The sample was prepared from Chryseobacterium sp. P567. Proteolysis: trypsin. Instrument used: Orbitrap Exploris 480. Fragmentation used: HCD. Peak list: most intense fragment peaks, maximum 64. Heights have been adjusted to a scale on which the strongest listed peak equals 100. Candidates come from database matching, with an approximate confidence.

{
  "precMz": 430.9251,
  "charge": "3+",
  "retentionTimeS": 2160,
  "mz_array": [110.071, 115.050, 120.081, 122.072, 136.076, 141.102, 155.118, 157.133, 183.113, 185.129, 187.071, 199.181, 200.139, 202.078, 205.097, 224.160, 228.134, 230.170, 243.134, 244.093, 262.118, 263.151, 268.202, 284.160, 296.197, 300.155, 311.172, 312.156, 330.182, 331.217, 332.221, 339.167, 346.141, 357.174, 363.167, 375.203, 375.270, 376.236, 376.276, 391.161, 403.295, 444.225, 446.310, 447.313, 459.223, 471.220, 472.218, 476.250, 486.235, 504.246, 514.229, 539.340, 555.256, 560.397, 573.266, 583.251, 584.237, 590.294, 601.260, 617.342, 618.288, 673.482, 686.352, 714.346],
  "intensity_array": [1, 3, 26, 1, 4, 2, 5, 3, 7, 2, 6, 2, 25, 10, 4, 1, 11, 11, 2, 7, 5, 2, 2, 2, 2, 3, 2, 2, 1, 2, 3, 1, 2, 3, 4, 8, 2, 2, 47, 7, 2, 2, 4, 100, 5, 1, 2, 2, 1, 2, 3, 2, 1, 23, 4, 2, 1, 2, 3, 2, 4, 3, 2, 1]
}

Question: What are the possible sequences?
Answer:
#1 NLFGGELLAK[TMT6plex], very high

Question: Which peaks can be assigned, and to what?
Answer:
* 115.050 = GG internal
* 120.081 = imm F
* 157.133 = LA-CO internal
* 185.129 = LA internal
* 187.071 = GE internal
* 200.139 = a2
* 205.097 = FG internal
* 224.160 = y2²⁺
* 228.134 = b2
* 230.170 = tag ion
* 243.134 = EL internal
* 244.093 = GGE internal
* 262.118 = FGG internal
* 300.155 = GEL internal
* 357.174 = GGEL internal
* 375.203 = b3
* 376.276 = y1
* 391.161 = FGGE internal
* 447.313 = y2
* 472.218 = b5-NH3
* 560.397 = y3
* 590.294 = a6
* 601.260 = b6-NH3
* 618.288 = b6
* 673.482 = y4
* 714.346 = b7-NH3

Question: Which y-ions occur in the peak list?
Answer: y1, y2, y3 and y4.